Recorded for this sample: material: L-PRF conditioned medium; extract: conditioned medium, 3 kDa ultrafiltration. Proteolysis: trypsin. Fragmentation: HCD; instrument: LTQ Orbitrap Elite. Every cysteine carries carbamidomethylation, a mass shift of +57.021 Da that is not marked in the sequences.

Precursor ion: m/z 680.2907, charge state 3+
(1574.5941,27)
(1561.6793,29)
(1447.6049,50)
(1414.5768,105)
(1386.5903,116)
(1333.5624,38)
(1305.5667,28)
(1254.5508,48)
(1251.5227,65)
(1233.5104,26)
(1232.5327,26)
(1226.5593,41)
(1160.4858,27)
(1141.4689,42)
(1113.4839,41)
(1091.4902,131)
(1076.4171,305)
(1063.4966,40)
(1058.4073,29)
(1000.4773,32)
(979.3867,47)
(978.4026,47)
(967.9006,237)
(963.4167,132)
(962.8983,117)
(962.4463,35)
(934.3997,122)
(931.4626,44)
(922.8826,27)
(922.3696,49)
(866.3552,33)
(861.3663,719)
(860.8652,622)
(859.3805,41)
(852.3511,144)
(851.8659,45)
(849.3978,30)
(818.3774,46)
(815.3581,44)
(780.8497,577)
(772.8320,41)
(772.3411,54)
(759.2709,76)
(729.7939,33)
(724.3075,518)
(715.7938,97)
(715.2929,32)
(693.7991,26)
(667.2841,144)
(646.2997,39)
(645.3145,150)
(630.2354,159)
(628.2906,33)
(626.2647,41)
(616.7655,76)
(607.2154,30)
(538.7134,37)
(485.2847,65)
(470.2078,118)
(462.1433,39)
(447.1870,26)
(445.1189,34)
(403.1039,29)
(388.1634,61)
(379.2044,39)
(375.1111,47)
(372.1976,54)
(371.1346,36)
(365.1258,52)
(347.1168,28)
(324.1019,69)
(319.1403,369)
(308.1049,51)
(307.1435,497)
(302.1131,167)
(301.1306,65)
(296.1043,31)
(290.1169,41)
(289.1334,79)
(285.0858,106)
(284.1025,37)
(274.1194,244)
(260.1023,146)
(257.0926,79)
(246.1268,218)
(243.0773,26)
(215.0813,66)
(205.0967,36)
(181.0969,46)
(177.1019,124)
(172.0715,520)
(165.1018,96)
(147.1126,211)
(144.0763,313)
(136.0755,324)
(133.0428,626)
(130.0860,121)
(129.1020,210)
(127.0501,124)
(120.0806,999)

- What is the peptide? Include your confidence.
  NGFCLNTRPGYECYCK
Est. probability: 0.99

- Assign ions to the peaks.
  y1 at 147.1126, y2 at 307.1435, y3 at 470.2078, y4 at 630.2354, y5 at 759.2709, y8 at 1076.4171, y8++ at 538.7134, y9 at 1232.5327, y9++ at 616.7655, y10 at 1333.5624, y10++ at 667.2841, y11 at 1447.6049, y11++ at 724.3075, y12++ at 780.8497, y13++ at 860.8652, y14++ at 934.3997, y15++ at 962.8983, b2 at 172.0715, b3 at 319.1403, y1-H2O at 129.1020, y1-NH3 at 130.0860, y2-H2O at 289.1334, y2-NH3 at 290.1169, y5-H2O++ at 371.1346, y8-H2O at 1058.4073, y11-H2O++ at 715.2929, y11-NH3++ at 715.7938, y12-NH3++ at 772.3411, y13-H2O++ at 851.8659, y13-NH3++ at 852.3511, b3-H2O at 301.1306, b3-NH3 at 302.1131, b4-NH3 at 462.1433, a2 at 144.0763, internal GF-CO at 177.1019, internal GF at 205.0967, internal CL-CO at 246.1268, internal CL at 274.1194, internal CY-CO at 296.1043, internal FC at 308.1049, internal CY at 324.1019, internal GFC at 365.1258, internal NTR at 372.1976, internal CLN at 388.1634, internal PGYE at 447.1870, internal LNTR at 485.2847, internal PGYEC at 607.2154, immonium F at 120.0806, immonium C(cam) at 133.0428, immonium Y at 136.0755, y13++ iso1 at 861.3663

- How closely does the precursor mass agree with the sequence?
  Theory gives m/z 680.2905; the error is then +0.4 ppm.

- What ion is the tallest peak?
  The signal at m/z 120.0806 is annotated immonium F: the immonium ion of phenylalanine.